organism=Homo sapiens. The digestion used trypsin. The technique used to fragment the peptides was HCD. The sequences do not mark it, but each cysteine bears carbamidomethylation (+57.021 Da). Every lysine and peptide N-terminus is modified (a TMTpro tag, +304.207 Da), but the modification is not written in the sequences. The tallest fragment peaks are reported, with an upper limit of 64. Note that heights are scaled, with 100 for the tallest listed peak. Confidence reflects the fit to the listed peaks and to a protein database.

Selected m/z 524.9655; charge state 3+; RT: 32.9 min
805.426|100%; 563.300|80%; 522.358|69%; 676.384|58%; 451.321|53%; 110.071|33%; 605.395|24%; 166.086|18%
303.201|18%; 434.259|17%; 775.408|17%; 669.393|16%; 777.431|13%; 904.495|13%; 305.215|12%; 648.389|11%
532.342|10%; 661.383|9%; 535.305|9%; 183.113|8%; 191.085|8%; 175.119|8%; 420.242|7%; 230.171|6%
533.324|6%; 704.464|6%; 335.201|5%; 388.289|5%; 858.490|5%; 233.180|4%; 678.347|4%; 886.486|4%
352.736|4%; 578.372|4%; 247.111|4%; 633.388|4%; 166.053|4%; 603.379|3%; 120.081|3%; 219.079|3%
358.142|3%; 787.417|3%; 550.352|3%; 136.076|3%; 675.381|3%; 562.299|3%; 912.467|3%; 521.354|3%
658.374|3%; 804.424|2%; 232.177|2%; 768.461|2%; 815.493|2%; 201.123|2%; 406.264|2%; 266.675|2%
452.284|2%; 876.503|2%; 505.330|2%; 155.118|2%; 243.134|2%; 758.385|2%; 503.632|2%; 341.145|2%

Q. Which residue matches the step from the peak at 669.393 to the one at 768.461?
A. Subtraction gives 99.068, which matches the residue mass of valine (V) (99.068).

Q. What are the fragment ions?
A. 451.321 -> y1+ +K | 522.358 -> y2+ +A | 669.393 -> y3+ +M(ox) | 335.201 -> y3++ | 768.461 -> y4+ +V | 434.259 -> b1+ +E | 563.300 -> b2+ +E | 676.384 -> b3+ +I | 805.426 -> b4+ +E | 904.495 -> b5+ +V | 505.330 -> y2-NH3+ | 605.395 -> y3-CH4SO+ | 303.201 -> y3-CH4SO++ | 704.464 -> y4-CH4SO+ | 658.374 -> b3-H2O+ | 787.417 -> b4-H2O+ | 886.486 -> b5-H2O+ | 406.264 -> a1+ | 535.305 -> a2+ | 648.389 -> a3+ | 777.431 -> a4+ | 876.503 -> a5+ | 503.632 -> parent-CH4SO+++ | 191.085 -> M(ox)A-CO internal | 219.079 -> M(ox)A internal | 243.134 -> EI internal | 247.111 -> VM(ox) internal | 305.215 -> whole tag

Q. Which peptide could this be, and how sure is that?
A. EEIEVM(ox)AK, 99%

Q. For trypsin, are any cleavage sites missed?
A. No missed sites.

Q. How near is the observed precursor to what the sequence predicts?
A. Taking 524.9648 as the calculated m/z, the error equals +1.3 ppm.

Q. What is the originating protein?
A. CAAX prenyl protease 1 homolog (ZMPSTE24, O75844), residues 236 to 243.